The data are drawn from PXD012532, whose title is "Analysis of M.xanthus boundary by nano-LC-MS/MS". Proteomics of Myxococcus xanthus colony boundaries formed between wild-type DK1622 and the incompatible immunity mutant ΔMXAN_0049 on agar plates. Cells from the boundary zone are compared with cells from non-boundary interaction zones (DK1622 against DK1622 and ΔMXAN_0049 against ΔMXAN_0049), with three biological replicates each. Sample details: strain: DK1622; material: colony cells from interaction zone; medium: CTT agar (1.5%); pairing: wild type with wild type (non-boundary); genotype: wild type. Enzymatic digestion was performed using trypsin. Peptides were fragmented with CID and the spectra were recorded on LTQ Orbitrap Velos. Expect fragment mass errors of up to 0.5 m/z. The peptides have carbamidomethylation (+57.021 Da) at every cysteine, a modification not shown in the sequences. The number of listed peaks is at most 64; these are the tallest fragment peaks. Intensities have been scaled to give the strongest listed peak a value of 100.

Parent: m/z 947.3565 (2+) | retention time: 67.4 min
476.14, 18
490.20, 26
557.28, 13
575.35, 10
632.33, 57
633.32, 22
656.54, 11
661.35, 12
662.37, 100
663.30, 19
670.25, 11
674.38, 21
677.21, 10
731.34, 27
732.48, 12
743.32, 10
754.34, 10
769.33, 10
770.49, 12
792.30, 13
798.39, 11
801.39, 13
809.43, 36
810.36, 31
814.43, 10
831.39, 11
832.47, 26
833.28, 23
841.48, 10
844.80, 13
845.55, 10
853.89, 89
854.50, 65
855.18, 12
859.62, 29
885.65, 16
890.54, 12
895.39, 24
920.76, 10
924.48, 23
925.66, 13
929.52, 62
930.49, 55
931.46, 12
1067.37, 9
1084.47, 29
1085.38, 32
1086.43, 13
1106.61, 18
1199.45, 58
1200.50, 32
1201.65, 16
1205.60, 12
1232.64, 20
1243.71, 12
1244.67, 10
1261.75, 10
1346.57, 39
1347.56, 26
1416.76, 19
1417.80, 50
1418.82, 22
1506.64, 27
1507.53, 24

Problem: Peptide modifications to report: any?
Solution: No, none.

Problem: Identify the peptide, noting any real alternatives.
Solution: NDGTCFDCDFGDTVDR
Confidence in the match: 99%
Not ruled out: none found

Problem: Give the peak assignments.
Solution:
ion	m/z
y4	490.20
y6	662.37
y6 M+1	663.30
b6-18	677.21
b7-18	792.30
y7	809.43
y15(2+)	890.54
y8	924.48
y8 M+1	925.66
b9-18	1067.37
y9	1084.47
b9	1085.38
b9 M+1	1086.43
y10	1199.45
y10 M+1	1200.50
y11	1346.57
y11 M+1	1347.56
y12	1506.64
y12 M+1	1507.53